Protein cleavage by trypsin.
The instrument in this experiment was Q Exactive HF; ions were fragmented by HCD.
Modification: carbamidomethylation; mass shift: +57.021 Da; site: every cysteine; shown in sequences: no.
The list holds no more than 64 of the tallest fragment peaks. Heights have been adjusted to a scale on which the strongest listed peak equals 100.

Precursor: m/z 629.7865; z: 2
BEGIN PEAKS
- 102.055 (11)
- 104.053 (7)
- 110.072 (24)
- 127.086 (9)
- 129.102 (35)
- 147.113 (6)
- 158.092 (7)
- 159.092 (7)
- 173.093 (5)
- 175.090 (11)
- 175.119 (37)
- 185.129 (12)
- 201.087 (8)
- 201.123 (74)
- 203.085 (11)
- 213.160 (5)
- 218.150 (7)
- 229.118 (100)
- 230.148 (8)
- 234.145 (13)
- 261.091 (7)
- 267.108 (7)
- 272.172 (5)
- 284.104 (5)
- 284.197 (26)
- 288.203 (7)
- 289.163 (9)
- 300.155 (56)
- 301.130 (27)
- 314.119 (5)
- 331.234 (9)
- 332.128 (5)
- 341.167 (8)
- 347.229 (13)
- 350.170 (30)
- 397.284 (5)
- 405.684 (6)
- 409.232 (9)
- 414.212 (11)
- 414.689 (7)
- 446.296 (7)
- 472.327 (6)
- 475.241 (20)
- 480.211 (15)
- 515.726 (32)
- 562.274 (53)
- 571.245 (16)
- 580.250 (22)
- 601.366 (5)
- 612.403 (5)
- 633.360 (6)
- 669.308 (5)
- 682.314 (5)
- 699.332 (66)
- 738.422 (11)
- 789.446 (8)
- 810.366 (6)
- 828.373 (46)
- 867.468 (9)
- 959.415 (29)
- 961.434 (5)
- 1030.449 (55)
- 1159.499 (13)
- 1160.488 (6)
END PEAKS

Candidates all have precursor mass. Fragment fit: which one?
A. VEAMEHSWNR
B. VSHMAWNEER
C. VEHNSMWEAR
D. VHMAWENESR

Selected: A, VEAMEHSWNR.

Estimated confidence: 0.99
Fragment annotation: {"102.055": "imm E", "104.053": "imm M", "110.072": "imm H", "158.092": "y1-NH3", "159.092": "imm W", "173.093": "int EA-CO", "175.090": "int AM-CO", "175.119": "y1", "201.087": "int EA", "201.123": "a2", "203.085": "int AM", "229.118": "b2", "261.091": "int ME", "267.108": "int EH", "289.163": "y2", "300.155": "b3", "301.130": "int WN", "314.119": "int EAM-H2O", "332.128": "int EAM", "341.167": "y5-H2O^2", "350.170": "y5^2", "405.684": "y6-H2O^2", "414.689": "y6^2", "475.241": "y3", "480.211": "y7^2", "515.726": "y8^2", "562.274": "y4", "571.245": "y9-H2O^2", "580.250": "y9^2", "699.332": "y5", "810.366": "y6-H2O", "828.373": "y6", "959.415": "y7", "1030.449": "y8", "1159.499": "y9"}